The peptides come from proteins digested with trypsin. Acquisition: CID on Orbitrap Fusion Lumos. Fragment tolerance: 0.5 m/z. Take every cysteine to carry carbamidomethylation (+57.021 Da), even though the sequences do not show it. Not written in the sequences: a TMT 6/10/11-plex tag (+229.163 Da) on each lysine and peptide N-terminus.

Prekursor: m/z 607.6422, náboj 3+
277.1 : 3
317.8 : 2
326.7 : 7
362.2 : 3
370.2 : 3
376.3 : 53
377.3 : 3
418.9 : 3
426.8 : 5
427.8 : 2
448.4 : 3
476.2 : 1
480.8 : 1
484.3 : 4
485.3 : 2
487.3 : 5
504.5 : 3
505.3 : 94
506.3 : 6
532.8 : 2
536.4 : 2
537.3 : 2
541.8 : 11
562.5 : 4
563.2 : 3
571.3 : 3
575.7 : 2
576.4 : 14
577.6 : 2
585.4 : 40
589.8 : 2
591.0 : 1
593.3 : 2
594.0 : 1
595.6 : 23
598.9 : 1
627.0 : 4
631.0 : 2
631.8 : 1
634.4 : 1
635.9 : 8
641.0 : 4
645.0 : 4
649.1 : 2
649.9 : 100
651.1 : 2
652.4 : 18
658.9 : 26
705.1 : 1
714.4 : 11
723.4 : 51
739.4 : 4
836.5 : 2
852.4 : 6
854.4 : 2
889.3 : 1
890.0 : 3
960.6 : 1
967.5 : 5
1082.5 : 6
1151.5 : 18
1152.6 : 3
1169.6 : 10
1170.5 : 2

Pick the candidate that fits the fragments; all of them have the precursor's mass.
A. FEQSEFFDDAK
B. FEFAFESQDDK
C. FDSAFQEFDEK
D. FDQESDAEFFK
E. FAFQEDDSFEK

The answer is E.

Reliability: confident
Fragment ions:
  376.3 y(1)+
  505.3 y(2)+
  652.4 y(3)+
  326.7 y(3)++
  739.4 y(4)+
  370.2 y(4)++
  854.4 y(5)+
  377.3 b(1)+
  448.4 b(2)+
  852.4 b(5)+
  426.8 b(5)++
  967.5 b(6)+
  484.3 b(6)++
  1082.5 b(7)+
  541.8 b(7)++
  1169.6 b(8)+
  585.4 b(8)++
  658.9 b(9)++
  487.3 y(2)-H2O+
  1151.5 b(8)-H2O+
  576.4 b(8)-H2O++
  649.9 b(9)-H2O++
  723.4 b(4)+ or b(10)++
  506.3 y(2)+ M+1
  1170.5 b(8)+ M+1